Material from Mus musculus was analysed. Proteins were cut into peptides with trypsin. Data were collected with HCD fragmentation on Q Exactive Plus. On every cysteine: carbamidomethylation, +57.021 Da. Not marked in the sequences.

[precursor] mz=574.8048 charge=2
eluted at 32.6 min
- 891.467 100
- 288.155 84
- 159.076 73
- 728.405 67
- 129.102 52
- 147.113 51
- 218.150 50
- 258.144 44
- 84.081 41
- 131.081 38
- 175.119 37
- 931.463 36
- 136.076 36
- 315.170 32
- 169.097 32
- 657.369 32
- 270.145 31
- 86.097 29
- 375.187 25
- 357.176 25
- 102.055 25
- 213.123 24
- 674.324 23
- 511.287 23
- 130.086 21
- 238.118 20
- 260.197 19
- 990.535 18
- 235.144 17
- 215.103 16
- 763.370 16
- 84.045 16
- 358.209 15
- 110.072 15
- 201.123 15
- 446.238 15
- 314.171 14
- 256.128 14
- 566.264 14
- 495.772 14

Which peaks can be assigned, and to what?
ion	m/z
y1	147.113
y2	218.150
y6	657.369
y7	728.405
y8	891.467
y8(2+)	446.238
y9	990.535
y9(2+)	495.772
b2	159.076
b3	258.144
b9	931.463
y1-18	129.102
y1-17	130.086
y2-17	201.123
y3-18	315.170
a2	131.081
immonium K-17	84.081
immonium Y	136.076

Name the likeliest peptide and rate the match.
  SAVYAARPDAK | secure